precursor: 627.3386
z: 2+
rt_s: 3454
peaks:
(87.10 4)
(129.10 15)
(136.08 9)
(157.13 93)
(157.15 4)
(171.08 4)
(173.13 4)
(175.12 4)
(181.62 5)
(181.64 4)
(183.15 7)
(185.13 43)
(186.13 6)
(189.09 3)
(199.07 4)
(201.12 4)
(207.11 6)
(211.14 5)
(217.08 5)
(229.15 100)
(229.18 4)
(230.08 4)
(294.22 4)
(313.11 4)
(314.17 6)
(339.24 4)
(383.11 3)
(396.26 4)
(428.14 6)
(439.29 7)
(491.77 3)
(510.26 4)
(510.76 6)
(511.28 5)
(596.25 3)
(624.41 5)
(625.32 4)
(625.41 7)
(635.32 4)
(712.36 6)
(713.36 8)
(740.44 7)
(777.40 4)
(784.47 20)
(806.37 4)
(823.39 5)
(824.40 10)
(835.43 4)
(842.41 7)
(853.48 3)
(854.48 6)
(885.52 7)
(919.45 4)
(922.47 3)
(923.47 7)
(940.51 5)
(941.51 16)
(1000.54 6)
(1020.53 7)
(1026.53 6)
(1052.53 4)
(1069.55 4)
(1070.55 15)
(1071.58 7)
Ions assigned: 229.15 y2 +PL, 439.29 y4 +PL, 624.41 y6 +GK, 853.48 y8 +ND, 940.51 y9 +S, 1069.55 y10 +E, 185.13 b2 +AI, 314.17 b3 +E, 211.14 y2-H2O, 1052.53 y10-NH3, 157.13 a2, 189.09 int. ES-CO, 199.07 int. ES-H2O, 217.08 int. ES, 230.08 int. ND, 339.24 int. KPL, 396.26 int. GKPL
Likeliest peptide: AIESNDGKPLPL (0.99)
Formula: C55H92N14O19; Precursor error: -2.9 ppm; Share of listed intensity explained: 50%; Backbone bonds with an ion: 6 of 11; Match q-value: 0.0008

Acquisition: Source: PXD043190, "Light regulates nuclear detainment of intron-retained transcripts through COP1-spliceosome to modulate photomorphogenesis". Organism of origin: Arabidopsis thaliana. Sample details: genotype: DCS2 overexpression (YFP tag); treatment: immunoprecipitation bait DCS2 (YFP tag). Enzymatic digestion was performed using trypsin. Instrument: Orbitrap Fusion (fragmentation by HCD).